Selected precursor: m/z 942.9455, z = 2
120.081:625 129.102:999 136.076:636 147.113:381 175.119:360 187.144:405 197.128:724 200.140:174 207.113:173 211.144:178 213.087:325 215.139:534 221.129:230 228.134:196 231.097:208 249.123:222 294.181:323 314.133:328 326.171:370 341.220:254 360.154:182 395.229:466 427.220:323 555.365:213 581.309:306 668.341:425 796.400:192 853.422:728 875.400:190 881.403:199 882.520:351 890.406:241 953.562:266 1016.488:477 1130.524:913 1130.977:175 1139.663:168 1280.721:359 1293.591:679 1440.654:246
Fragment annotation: 120.081 imm(F), 129.102 y1-18, 136.076 imm(Y), 147.113 y1, 187.144 a2, 197.128 b2-18, 213.087 internal TE-18, 215.139 b2, 221.129 internal TF-28, 231.097 internal TE, 249.123 internal TF, 294.181 y2, 326.171 b3-18, 395.229 y3, 581.309 y4, 668.341 y5, 796.400 y6, 853.422 y7, 1016.488 y8, 1130.524 y9, 1293.591 y10, 1440.654 y11
Match: LTETFYNYGQSWTFK
Match confidence: confident
Alternative assignments: n/a
Mods: none
Theoretical neutral mass: 1883.8730 Da
Share of listed intensity explained: 71%
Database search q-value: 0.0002
Protein's organism: Tenebrio molitor
Residues whose order the peaks leave open: L1-T2, E3-T4

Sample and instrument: The sample was obtained from Tenebrio molitor. Protease for the digest: trypsin. The instrument was Q Exactive HF, and the fragmentation method was HCD.